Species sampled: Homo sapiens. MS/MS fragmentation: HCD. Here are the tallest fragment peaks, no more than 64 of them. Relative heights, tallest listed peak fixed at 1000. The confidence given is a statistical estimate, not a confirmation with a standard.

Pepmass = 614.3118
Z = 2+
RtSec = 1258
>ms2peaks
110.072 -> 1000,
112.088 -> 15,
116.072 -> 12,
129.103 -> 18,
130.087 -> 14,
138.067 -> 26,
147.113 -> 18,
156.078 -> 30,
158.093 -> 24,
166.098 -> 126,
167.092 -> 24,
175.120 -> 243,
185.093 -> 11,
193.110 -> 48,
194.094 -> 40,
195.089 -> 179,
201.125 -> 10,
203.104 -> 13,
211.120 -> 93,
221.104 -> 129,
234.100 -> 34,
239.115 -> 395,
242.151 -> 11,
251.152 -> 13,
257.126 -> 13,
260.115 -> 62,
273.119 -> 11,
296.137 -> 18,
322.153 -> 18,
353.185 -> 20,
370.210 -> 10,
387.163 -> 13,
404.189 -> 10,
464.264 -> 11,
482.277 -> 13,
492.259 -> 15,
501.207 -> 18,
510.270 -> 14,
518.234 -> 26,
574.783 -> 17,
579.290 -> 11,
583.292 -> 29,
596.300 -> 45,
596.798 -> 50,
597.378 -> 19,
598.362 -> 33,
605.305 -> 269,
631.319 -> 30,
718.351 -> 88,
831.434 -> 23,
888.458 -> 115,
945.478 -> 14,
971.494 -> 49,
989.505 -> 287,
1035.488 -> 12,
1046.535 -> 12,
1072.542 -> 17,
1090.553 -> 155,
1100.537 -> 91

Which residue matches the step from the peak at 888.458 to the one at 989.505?
The interval measures 101.047 and matches threonine (T), residue mass 101.048.

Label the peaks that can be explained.
175.12 is y1 +R | 404.19 is y3 +ND | 518.23 is y4 +N | 631.32 is y5 +L | 718.35 is y6 +S | 831.43 is y7 +L | 888.46 is y8 +G | 989.51 is y9 +T | 1090.55 is y10 +T | 239.12 is b2 +HT | 510.27 is b5 +TGL | 158.09 is y1-NH3 | 273.12 is y2-NH3 | 387.16 is y3-NH3 | 501.21 is y4-NH3 | 971.49 is y9-H2O | 1072.54 is y10-H2O | 221.10 is b2-H2O | 322.15 is b3-H2O | 492.26 is b5-H2O | 579.29 is b6-H2O | 1035.49 is b10-H2O | 211.12 is a2 | 482.28 is a5 | 605.31 is precursor-H2O²⁺ | 185.09 is internal TT-H2O | 201.13 is internal LS | 203.10 is internal TT | 110.07 is imm(H) | 112.09 is imm(R-NH3)

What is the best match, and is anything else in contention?
HTTGLSLNNDR
Match confidence: secure

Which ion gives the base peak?
m/z 110.072 is identified as imm(H), representing the immonium ion of histidine.

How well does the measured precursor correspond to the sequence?
Using the theoretical m/z of 614.3075, one obtains an error of +7.1 ppm.

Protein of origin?
Microsomal triglyceride transfer protein large subunit (MTTP, P55157), residues 22 to 32.

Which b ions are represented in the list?
b2 and b5.